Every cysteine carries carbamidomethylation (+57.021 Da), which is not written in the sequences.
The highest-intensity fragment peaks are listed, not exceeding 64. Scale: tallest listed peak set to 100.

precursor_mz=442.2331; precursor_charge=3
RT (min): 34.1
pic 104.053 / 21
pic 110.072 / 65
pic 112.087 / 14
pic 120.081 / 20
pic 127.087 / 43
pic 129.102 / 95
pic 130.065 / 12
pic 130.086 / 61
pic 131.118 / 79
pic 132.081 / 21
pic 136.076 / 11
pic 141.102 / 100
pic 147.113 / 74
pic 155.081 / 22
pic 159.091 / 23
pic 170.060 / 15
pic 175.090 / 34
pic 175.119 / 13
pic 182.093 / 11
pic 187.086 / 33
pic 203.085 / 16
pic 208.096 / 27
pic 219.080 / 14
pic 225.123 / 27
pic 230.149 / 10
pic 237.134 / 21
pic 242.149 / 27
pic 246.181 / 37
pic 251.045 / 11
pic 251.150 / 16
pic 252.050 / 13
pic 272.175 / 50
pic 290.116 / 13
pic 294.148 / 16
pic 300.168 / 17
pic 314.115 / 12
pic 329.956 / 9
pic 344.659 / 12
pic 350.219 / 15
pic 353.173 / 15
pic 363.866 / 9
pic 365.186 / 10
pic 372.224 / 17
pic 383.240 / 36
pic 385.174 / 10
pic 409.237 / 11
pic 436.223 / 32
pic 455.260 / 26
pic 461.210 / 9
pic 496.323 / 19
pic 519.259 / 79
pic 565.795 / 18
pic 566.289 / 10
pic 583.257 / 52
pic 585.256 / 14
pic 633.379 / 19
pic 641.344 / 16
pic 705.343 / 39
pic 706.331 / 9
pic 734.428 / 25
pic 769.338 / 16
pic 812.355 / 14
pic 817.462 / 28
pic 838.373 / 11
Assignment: LQAMM(+15.99)THLHVK
Confidence: tentative
Lower-ranked matches: LQAM(+15.99)MTHLHVK (tentative)
The doubt is over which residue is modified.
From protein: Forkhead box protein P1 (FOXP1, Q9H334)
Taxon: Homo sapiens
Neutral mass: 1323.677 Da
Fragment ions under the best match: 129.10 [y1-H2O], 147.11 [y1], 110.07 [H immonium], 130.09 [y1-NH3], 246.18 [y2], 383.24 [y3], 817.46 [y7-CH4SO], 225.12 [b2-NH3], 242.15 [b2], 734.43 [y6], 104.05 [M immonium], 633.38 [y5], 496.32 [y4], 350.22 [LHV internal]
Looks chimeric with: LWM(+15.99)AAM(+15.99)K (2+, m/z 441.71): 294.15 [y2], 300.17 [b2], 365.19 [y3], 436.22 [y4], 583.26 [y5], 769.34 [y6]

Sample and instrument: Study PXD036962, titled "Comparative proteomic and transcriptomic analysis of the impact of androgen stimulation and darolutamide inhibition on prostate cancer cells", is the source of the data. Sample species: Homo sapiens. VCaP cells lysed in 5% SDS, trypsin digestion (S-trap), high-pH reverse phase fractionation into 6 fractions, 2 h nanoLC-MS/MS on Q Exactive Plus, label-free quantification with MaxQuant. The sample: strain: VCaP; material: prostate cancer cell line. Proteolysis: trypsin. For these measurements the instrument was Q Exactive Plus and fragmentation was done by HCD.